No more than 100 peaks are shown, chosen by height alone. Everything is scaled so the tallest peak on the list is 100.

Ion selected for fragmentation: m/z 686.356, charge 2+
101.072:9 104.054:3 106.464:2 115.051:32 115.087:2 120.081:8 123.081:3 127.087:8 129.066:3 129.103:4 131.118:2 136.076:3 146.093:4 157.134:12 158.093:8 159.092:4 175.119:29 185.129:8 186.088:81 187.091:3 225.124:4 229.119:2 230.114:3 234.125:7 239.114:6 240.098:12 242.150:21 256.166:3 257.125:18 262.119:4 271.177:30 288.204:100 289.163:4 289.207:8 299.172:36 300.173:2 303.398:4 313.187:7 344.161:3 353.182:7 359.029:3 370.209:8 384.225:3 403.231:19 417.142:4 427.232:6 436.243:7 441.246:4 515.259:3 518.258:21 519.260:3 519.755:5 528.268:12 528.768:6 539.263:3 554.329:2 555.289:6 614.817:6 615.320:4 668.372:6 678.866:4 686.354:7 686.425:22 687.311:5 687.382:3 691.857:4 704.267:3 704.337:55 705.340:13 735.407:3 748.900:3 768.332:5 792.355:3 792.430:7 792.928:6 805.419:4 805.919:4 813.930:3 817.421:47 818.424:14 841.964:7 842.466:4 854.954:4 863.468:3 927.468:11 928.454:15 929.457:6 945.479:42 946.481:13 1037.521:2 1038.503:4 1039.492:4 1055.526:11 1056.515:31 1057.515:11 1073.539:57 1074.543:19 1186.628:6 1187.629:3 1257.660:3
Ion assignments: 175.119 = y1+, 288.204 = y2+, 403.231 = y3+, 518.258 = y4+, 704.337 = y5+, 817.421 = y6+, 945.479 = y7+, 1073.539 = y8+, 1186.628 = y9+, 1257.660 = y10+, 115.051 = b1+, 186.088 = b2+, 299.172 = b3+, 427.232 = b4+, 555.289 = b5+, 668.372 = b6+, 344.161 = y5-NH3++, 927.468 = y7-H2O+, 928.454 = y7-NH3+, 1055.526 = y8-H2O+, 1056.515 = y8-NH3+, 528.268 = y8-H2O++, 158.093 = a2+, 271.177 = a3+, 686.354 = parent++, 157.134 = internal AI-CO, 185.129 = internal AI, 229.119 = internal DI, 242.150 = internal IQ, 257.125 = internal QQ, 300.173 = internal LW, 313.187 = internal AIQ, 370.209 = internal IQQ, 417.142 = internal WDD, 441.246 = internal AIQQ, 101.072 = Q immonium, 159.092 = W immonium, 187.091 = b2+ iso1, 289.207 = y2+ iso1, 519.260 = y4+ iso1, 528.768 = y8-H2O++ iso1, 705.340 = y5+ iso1, 818.424 = y6+ iso1, 929.457 = y7-NH3+ iso1, 946.481 = y7+ iso1, 1057.515 = y8-NH3+ iso1, 1074.543 = y8+ iso1, 1187.629 = y9+ iso1
Putative peptide: [+43.0058]-AAIQQLWDDIR, 0.90
Share of listed intensity explained: 79%
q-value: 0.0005

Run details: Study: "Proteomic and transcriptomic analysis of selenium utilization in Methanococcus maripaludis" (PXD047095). Taxon: Methanococcus maripaludis. Experimental condition: strain: JJ (DSM 2067); genome: CP026606; material: cells; medium: McSe medium. The peptides result from digestion with trypsin. Fragmentation was carried out by HCD, with Q Exactive as the instrument.